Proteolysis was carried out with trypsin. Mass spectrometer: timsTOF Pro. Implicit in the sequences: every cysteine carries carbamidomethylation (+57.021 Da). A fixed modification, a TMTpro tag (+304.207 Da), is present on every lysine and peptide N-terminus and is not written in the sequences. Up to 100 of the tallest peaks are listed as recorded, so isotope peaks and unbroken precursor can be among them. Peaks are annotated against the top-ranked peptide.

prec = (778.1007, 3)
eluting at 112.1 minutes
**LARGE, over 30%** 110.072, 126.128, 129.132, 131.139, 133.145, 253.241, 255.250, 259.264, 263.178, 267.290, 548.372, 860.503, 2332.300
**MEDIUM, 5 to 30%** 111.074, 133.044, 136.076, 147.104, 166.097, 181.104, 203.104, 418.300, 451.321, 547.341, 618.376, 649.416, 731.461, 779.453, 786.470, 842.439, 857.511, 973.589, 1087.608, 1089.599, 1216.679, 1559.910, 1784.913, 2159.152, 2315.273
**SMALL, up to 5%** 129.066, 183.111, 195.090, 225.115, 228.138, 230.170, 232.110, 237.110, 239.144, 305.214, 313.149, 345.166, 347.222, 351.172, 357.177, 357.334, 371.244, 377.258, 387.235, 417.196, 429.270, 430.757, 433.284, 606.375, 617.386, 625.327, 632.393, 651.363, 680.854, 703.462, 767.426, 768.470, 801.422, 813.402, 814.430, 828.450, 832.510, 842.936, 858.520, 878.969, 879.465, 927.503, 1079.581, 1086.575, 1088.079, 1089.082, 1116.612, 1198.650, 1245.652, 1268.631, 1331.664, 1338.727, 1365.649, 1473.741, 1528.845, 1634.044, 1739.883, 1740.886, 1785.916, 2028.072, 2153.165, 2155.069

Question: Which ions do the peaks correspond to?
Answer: y1 = 451.321, y2 = 548.372, y3 = 649.416, y4 = 786.470, y5 = 857.511, y7 = 1116.612, y8 = 1245.652, y11 2+ = 801.422, b1 = 418.300, b2 = 547.341, b3 = 618.376, b4 = 731.461, b5 = 860.503, b6 = 973.589, b8 = 1216.679, b12 2+ = 842.439, b13 = 1784.913, y3-NH3 = 632.393, y4-H2O = 768.470, b8-H2O = 1198.650, a4 = 703.462, a5 = 832.510, internal ELN = 357.177, immonium H = 110.072, immonium C(cam) = 133.044, intact tag = 305.214, tag reporter = 126.128, tag reporter = 129.132, tag reporter = 131.139, tag reporter = 133.145, immonium H iso1 = 111.074, b12 2+ iso1 = 842.936, y5 iso1 = 858.520, b13 iso1 = 1785.916

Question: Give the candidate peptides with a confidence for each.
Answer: LEALELNECVAHTPK (confidence 99%)

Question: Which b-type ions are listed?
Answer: b1, b2, b3, b4, b5, b6, b8, b12 and b13.